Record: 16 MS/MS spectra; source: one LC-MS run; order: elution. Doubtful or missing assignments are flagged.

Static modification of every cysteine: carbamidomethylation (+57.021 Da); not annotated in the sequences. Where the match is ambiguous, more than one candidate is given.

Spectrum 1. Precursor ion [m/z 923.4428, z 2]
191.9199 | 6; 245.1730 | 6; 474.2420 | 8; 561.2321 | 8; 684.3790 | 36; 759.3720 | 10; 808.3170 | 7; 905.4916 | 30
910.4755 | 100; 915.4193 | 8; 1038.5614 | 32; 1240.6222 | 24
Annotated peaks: {"y6": 474.2420, "y8 +PL": 684.3790, "y10 +PE": 910.4755, "y11 +K": 1038.5614, "y13 +SD": 1240.6222, "y15^2 +NY": 759.3720, "b8": 808.3170}
Assignment: VGGDNYSDKPEPLGGGGAR
Confidence: 90%
Close rivals: -
Error: +3.1 ppm | Intensity explained: 79% | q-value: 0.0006 | Species: Brucella abortus

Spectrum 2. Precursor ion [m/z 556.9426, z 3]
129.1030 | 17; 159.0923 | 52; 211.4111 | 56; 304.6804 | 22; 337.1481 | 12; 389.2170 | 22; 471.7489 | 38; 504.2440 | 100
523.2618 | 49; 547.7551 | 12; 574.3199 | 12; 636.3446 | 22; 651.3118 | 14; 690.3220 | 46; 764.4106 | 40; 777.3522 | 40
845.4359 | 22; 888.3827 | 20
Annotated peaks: {"y4": 389.2170, "y5 +N(deam)": 504.2440, "y6 +W": 690.3220, "y7 +S": 777.3522, "b6": 523.2618, "b7 +L": 636.3446, "b8 +Q": 764.4106, "y1-18": 129.1030, "y6-17^2": 337.1481, "y8-17": 888.3827, "imm. W": 159.0923}
Assignment: IGHGGTLQQSWN(deam)GNAK
Confidence: 90%
Close rivals: -
Error: +2.6 ppm | Intensity explained: 70% | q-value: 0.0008 | Species: Brucella abortus

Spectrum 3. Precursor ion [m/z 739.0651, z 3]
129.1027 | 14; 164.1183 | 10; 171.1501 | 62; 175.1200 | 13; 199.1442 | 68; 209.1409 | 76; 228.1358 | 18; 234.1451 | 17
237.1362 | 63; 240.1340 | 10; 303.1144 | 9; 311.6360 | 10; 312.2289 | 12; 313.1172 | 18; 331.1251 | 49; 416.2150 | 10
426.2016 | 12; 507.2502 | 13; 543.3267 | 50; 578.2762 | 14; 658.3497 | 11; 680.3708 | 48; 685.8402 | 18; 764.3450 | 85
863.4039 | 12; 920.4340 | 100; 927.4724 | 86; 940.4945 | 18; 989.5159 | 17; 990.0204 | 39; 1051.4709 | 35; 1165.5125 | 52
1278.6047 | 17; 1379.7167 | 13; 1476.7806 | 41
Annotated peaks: {"y1 +R": 175.1200, "y8": 940.4945, "y13": 1379.7167, "y14 +P": 1476.7806, "b2 +HV": 237.1362, "b9": 989.5159, "a2": 209.1409}
Assignment: HVMLEKPPGATISEVHALER with an M+1 precursor
Confidence: 80%
Close rivals: -

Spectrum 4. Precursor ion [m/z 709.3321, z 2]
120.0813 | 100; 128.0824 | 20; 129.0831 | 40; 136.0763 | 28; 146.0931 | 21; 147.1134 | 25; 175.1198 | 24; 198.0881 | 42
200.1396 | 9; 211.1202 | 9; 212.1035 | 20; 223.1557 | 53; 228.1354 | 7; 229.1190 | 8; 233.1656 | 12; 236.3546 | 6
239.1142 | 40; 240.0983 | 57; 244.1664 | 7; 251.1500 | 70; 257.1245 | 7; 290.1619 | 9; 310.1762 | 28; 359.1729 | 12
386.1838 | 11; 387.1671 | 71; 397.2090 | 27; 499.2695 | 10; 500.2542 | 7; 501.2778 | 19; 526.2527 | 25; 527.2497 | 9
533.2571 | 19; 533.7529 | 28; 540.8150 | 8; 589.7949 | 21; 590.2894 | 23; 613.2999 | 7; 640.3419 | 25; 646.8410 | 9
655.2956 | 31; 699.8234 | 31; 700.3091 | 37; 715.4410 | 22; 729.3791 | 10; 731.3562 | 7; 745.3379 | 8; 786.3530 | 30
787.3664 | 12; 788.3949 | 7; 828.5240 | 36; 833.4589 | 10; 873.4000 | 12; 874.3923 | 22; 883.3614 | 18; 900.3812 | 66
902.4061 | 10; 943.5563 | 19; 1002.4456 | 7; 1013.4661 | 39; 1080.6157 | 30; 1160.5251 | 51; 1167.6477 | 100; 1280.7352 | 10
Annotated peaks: {"y1 +K": 147.1134, "y2 +Y": 310.1762, "y3 +S": 397.2090, "y4 +E": 526.2527, "y5 +E": 655.2956, "y7 +NM": 900.3812, "y8 +L": 1013.4661, "y9 +F": 1160.5251, "b2 +QQ": 257.1245, "y7-17": 883.3614, "b2-18": 239.1142, "b2-17": 240.0983, "b3-18": 386.1838, "b3-17": 387.1671, "b4-18": 499.2695, "b4-17": 500.2542, "b6-17": 745.3379, "b7-18": 873.4000, "b8-18": 1002.4456, "precursor-18^2": 699.8234, "precursor-17^2": 700.3091, "internal LN-28": 200.1396, "internal LN": 228.1354, "internal LNM": 359.1729, "imm. F": 120.0813, "imm. Y": 136.0763}
Assignment: QQFLNMEESYK with an M+1 precursor
Confidence: 99%
Close rivals: -
Intensity explained: 48% | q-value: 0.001 | Species: Brucella abortus

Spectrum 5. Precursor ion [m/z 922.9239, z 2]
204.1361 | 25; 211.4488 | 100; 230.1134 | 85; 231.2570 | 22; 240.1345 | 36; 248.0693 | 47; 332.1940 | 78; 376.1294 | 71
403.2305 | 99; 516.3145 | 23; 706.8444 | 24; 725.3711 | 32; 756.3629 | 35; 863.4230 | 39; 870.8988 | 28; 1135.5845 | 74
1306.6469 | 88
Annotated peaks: {"y2 +GK": 204.1361, "y4 +GA": 332.1940, "y5 +A": 403.2305, "y6 +I": 516.3145, "y9 +TMD": 863.4230, "b2 +SC": 248.0693, "b3 +Q": 376.1294}
Assignment: SCQYGNGTLTMDIAGAGK with an M+1 precursor
Confidence: 85%
Close rivals: -
Intensity explained: 42% | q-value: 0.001 | Species: Brucella abortus

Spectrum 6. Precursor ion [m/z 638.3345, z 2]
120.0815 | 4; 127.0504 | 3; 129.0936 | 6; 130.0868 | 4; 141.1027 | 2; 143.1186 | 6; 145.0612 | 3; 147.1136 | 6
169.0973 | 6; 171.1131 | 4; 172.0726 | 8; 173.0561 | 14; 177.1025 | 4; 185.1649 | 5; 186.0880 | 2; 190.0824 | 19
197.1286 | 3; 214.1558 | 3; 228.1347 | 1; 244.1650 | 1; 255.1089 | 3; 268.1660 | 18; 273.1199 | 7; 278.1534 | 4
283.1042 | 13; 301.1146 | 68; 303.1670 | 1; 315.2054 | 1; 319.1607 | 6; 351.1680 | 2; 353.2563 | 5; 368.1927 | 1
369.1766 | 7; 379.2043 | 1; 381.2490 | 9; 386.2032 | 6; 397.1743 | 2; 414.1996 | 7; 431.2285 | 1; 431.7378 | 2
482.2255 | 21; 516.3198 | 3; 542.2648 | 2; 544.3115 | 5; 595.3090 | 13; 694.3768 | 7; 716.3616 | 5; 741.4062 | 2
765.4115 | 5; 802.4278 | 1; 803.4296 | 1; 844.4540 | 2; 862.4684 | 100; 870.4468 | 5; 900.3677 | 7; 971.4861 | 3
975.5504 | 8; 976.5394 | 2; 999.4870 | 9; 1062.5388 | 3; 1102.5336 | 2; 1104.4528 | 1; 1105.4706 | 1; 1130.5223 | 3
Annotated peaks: {"y1 +K": 147.1136, "y3 +GD": 319.1607, "y4 +Y": 482.2255, "y5 +I": 595.3090, "y6 +V": 694.3768, "y7 +A": 765.4115, "y8 +P": 862.4684, "y8^2": 431.7378, "y9 +I": 975.5504, "b2 +N(deam)G": 173.0561, "b3 +Q": 301.1146, "b4 +I": 414.1996, "y1-17": 130.0868, "y8-18": 844.4540, "b3-18": 283.1042, "b4-17": 397.1743, "a2": 145.0612, "a3": 273.1199, "a4": 386.2032, "internal PA-28": 141.1027, "internal AV-28": 143.1186, "internal PA": 169.0973, "internal AV": 171.1131, "internal GQ": 186.0880, "internal PAV": 268.1660, "internal IPAV": 381.2490, "internal PAVIY": 544.3115}
Assignment: N(deam)GQIPAVIYGDK
Confidence: 98%
Close rivals: -
Error: +3.0 ppm | Intensity explained: 72% | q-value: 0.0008 | Species: Brucella abortus

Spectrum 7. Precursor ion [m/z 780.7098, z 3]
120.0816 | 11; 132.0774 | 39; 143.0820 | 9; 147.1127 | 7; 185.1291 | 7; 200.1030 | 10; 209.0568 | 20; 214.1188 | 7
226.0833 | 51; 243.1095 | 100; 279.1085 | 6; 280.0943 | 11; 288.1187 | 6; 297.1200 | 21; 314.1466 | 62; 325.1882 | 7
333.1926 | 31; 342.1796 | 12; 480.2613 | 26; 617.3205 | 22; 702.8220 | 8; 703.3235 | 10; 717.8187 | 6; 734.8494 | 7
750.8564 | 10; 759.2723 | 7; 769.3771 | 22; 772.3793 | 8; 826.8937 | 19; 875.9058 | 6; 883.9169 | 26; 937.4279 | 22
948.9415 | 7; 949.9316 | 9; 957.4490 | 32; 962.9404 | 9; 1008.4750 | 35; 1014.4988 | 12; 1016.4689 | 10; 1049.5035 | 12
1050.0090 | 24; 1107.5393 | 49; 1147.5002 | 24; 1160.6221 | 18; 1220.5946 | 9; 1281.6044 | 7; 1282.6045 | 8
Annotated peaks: {"y1 +K": 147.1127, "y2 +W": 333.1926, "y3 +F": 480.2613, "y4 +H": 617.3205, "y12^2": 769.3771, "y13^2 +N(deam)": 826.8937, "y14^2 +N": 883.9169, "y15^2 +F": 957.4490, "y17^2 +AL": 1049.5035, "b2 +NQ": 243.1095, "b3 +A": 314.1466, "y15-17^2": 948.9415, "b2-17": 226.0833, "b3-17": 297.1200, "internal AL": 185.1291, "internal QA": 200.1030, "imm. F": 120.0816, "y17^2+i": 1050.0090}
Assignment: NQALFNN(deam)AGQHYNHIHFWK
Confidence: 75%
Close rivals: NQALFNNAGQHYN(deam)HIHFWK 15%; NQALFN(deam)NAGQHYNHIHFWK 5%
Positional isomers that this scan does not fully resolve.
Species: Brucella abortus

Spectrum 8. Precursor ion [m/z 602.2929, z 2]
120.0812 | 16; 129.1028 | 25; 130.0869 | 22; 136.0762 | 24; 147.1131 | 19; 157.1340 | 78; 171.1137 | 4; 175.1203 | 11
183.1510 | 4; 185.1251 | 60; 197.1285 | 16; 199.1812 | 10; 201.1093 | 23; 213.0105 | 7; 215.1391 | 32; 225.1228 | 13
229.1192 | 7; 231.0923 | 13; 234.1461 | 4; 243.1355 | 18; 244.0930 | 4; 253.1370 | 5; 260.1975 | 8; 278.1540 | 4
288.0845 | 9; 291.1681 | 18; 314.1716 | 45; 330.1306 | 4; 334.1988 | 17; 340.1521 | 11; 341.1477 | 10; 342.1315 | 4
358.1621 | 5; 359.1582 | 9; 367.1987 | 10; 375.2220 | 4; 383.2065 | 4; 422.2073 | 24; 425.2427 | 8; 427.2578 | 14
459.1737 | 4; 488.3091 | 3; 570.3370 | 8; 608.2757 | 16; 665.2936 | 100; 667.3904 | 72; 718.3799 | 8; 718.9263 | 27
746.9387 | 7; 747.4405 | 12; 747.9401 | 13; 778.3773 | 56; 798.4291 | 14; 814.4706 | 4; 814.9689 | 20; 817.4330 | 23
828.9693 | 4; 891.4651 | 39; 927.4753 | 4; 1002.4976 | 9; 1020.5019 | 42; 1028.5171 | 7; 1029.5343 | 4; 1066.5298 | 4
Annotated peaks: {"y1 +K": 147.1131, "y2 +L": 260.1975, "y3 +D": 375.2220, "y4 +L": 488.3091, "y7 +VDD": 817.4330, "b3 +DN(deam)G": 288.0845, "y1-18": 129.1028, "y1-17": 130.0869}
Assignment: DN(deam)GVVDDLDLK
Confidence: 80%
Close rivals: -

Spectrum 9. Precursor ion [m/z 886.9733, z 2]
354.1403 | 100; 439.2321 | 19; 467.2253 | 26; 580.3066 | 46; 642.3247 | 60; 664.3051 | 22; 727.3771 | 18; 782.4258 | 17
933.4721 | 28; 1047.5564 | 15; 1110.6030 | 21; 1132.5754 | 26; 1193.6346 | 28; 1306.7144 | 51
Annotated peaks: {"y9": 933.4721, "y11 +FI": 1193.6346, "y12 +L": 1306.7144, "b3 +TDH": 354.1403, "b4 +I": 467.2253, "b5 +L": 580.3066, "b6 +F": 727.3771, "a4": 439.2321}
Assignment: TDHILFITSGAFHVSK
Confidence: 90%
Close rivals: -
Error: +3.6 ppm | Intensity explained: 66% | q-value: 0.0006 | Species: Brucella abortus

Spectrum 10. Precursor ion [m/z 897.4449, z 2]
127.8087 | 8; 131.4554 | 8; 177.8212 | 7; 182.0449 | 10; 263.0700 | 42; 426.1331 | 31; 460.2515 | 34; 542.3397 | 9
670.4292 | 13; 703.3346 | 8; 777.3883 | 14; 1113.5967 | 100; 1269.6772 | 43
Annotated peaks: {"y4": 460.2515, "y7 +GAN(deam)": 703.3346, "y11": 1113.5967, "y13 +GV": 1269.6772, "b2 +DM(ox)": 263.0700, "b3 +Y": 426.1331}
Assignment: DM(ox)YVGVPTVIGAN(deam)GVER
Confidence: 90%
Close rivals: -
Error: +4.8 ppm | Intensity explained: 79% | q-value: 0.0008 | Species: Brucella abortus

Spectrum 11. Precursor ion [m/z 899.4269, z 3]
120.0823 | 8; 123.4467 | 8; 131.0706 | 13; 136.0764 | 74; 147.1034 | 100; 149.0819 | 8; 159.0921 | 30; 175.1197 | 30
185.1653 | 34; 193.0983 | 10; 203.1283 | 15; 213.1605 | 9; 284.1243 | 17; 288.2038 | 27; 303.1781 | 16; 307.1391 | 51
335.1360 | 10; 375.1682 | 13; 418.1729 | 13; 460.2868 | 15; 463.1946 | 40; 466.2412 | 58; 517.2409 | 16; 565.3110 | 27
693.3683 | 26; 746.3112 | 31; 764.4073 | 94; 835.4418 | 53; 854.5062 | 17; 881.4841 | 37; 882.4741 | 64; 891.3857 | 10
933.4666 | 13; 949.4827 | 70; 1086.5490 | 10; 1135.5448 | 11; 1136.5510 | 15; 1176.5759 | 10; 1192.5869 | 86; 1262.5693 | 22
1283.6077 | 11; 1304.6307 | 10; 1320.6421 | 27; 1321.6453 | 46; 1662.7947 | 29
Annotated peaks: {"y1 +R": 175.1197, "y2 +Q": 303.1781, "y3 +Y": 466.2412, "y4 +V": 565.3110, "y5 +Q": 693.3683, "y6 +A": 764.4073, "y7 +A": 835.4418, "y8 +N": 949.4827, "y10 +GW": 1192.5869, "y11 +Q": 1320.6421, "b4": 335.1360, "b5 +Q": 463.1946, "b8 +PGE": 746.3112, "a4": 307.1391, "internal PGE": 284.1243, "internal PNY": 375.1682, "internal PNYAA": 517.2409, "imm. Y": 136.0764, "imm. W": 159.0921, "y11+i": 1321.6453}
Assignment: GGGYQPGEPNYAAIQGWNAAQVYQR with an M+1 precursor
Confidence: 60%
Close rivals: GGGYQPGEPN(deam)YAAIQGWNAAQVYQR 25%; GGGYQPGEPNYAAIQ(deam)GWNAAQVYQR 10%
Deamidation and a 13C precursor both add about 1 Da.
Species: Brucella abortus

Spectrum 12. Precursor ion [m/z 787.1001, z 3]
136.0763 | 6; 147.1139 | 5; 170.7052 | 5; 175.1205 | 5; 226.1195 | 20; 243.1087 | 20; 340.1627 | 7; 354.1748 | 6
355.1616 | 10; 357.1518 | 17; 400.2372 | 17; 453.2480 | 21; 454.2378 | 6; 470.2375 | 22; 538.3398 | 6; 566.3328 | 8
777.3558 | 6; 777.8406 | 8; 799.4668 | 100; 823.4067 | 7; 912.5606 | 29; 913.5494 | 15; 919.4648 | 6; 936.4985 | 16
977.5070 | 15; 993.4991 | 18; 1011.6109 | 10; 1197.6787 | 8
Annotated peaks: {"y1 +K": 147.1139, "y7": 799.4668, "y7^2": 400.2372, "y8 +I": 912.5606, "y9 +V": 1011.6109, "y11 +GE": 1197.6787, "b2 +NQ": 243.1087, "b3 +N": 357.1518, "b4 +L": 470.2375, "b8": 823.4067, "b9 +L": 936.4985, "b10 +G": 993.4991, "b9-17": 919.4648, "internal PQ": 226.1195, "internal PQN": 340.1627, "internal PQGA": 354.1748, "internal PAGE": 355.1616, "internal QNLP": 453.2480, "internal PQNII": 566.3328}
Assignment: NQNLPQGALGPAGEVIPQNIISK with an M+1 precursor
Confidence: 99%
Close rivals: -
Intensity explained: 83% | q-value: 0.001 | Species: Brucella abortus

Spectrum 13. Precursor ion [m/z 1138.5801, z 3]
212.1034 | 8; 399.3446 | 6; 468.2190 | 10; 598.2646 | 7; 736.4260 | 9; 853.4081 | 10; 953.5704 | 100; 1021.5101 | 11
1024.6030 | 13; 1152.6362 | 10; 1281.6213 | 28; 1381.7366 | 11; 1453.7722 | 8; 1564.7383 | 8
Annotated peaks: {"y9": 953.5704, "y10 +A": 1024.6030, "y14": 1381.7366, "b8": 853.4081, "b10 +PA": 1021.5101, "b12 +PY": 1281.6213, "internal PN": 212.1034, "internal PNANA": 468.2190, "internal PTDHF": 598.2646}
Assignment: AALPTDHFPAPYPNANAAAAANN(deam)GAAPPDLSLIAK
Confidence: 40%
Close rivals: AALPTDHFPAPYPNANAAAAAN(deam)NGAAPPDLSLIAK 10%; AALPTDHFPAPYPN(deam)ANAAAAANNGAAPPDLSLIAK 5%

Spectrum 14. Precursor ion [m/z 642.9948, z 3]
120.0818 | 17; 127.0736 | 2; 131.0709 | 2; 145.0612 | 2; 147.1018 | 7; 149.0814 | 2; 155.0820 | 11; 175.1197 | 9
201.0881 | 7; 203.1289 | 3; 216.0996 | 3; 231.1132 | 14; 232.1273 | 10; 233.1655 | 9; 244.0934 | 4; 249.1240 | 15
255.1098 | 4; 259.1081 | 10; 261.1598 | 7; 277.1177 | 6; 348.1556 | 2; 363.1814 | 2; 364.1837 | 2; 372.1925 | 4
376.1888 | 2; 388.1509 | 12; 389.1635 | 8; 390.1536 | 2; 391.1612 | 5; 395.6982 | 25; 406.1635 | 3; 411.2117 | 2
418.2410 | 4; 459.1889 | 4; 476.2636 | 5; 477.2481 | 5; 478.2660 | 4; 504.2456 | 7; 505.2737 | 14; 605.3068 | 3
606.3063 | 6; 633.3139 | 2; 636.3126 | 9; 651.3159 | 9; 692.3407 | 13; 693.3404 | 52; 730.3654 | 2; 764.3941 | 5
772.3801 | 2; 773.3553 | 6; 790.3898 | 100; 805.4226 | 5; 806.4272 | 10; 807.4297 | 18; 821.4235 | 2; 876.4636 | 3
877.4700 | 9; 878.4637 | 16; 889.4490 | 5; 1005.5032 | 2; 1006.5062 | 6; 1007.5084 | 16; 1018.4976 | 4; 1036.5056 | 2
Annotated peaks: {"y1 +R": 175.1197, "y4 +GSV": 418.2410, "y5 +S": 505.2737, "y6 +M": 636.3126, "y7 +G": 693.3404, "y8 +P": 790.3898, "y8^2": 395.6982, "y9 +V": 889.4490, "b2 +FL": 261.1598, "b3 +D": 376.1888, "b4 +Q": 504.2456, "b5 +F": 651.3159, "b6 +L": 764.3941, "b7 +G": 821.4235, "b9 +SQ": 1036.5056, "y8-18": 772.3801, "y8-17": 773.3553, "b5-18": 633.3139, "b9-18": 1018.4976, "a2": 233.1655, "internal GS": 145.0612, "internal PG": 155.0820, "internal SQ": 216.0996, "internal DQ": 244.0934, "internal DQF": 391.1612, "imm. F": 120.0818}
Assignment: FLDQFLGSQVPGMSGSVR with an M+2 precursor
Confidence: 99%
Close rivals: -
Intensity explained: 56% | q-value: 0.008 | Species: Brucella abortus

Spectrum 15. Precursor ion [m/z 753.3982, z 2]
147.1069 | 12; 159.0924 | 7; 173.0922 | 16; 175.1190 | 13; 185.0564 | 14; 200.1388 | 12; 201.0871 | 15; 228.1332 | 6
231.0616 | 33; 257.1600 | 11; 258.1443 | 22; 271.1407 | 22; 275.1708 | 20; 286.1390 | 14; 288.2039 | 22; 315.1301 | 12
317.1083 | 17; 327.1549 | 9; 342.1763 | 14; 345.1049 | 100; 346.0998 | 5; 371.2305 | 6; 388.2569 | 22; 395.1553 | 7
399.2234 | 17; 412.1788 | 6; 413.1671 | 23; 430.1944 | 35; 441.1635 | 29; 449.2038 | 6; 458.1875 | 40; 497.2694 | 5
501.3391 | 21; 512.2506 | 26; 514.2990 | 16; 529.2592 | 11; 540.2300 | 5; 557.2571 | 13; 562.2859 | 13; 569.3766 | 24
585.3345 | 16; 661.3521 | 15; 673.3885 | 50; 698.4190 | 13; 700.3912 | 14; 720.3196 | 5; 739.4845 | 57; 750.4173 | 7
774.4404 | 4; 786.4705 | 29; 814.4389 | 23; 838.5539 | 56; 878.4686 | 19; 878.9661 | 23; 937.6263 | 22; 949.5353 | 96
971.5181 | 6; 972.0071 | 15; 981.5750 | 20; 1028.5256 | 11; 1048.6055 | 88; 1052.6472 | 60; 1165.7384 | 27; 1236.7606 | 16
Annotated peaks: {"y2 +QK": 275.1708, "y3 +I": 388.2569, "y4 +L": 501.3391, "y6 +GD": 673.3885, "y7 +I": 786.4705, "y8 +Y": 949.5353, "y9 +V": 1048.6055, "b2 +N(deam)D": 231.0616, "b3 +N": 345.1049, "b4 +I": 458.1875, "b5 +V": 557.2571, "b6 +Y": 720.3196, "y2-18": 257.1600, "y2-17": 258.1443, "y3-17": 371.2305, "b4-17": 441.1635, "b5-17": 540.2300, "a3": 317.1083, "a4": 430.1944, "a5": 529.2592, "internal NI-28": 200.1388, "internal NI": 228.1332, "internal IGD": 286.1390, "internal IGDL": 399.2234, "internal YIGD": 449.2038}
Assignment: N(deam)DNIVYIGDLIQK
Confidence: 95%
Close rivals: -
Error: +3.0 ppm | Intensity explained: 50% | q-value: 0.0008 | Species: Brucella abortus

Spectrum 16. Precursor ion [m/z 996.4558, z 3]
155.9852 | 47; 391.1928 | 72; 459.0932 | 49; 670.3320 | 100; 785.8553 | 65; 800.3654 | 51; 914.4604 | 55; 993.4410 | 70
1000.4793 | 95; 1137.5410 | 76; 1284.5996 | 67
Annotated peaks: {"y3 +SER": 391.1928, "y6 +FFD": 800.3654, "y8 +SL": 1000.4793, "y9 +H": 1137.5410, "y10 +F": 1284.5996, "b6": 670.3320}
Assignment: VMRPGEPPTMDSAEAMFHSLFFDSER with an M+3 precursor
Confidence: 60%
Close rivals: -

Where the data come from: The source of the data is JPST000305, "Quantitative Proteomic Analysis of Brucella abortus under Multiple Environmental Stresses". Sample organism: Brucella abortus. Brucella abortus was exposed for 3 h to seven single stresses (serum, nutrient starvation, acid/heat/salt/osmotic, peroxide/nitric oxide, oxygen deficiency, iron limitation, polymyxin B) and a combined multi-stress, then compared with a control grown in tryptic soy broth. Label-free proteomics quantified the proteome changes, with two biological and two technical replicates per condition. Sample details: strain: 104-M; material: cells. Enzyme: trypsin. Analysis was carried out on Q Exactive.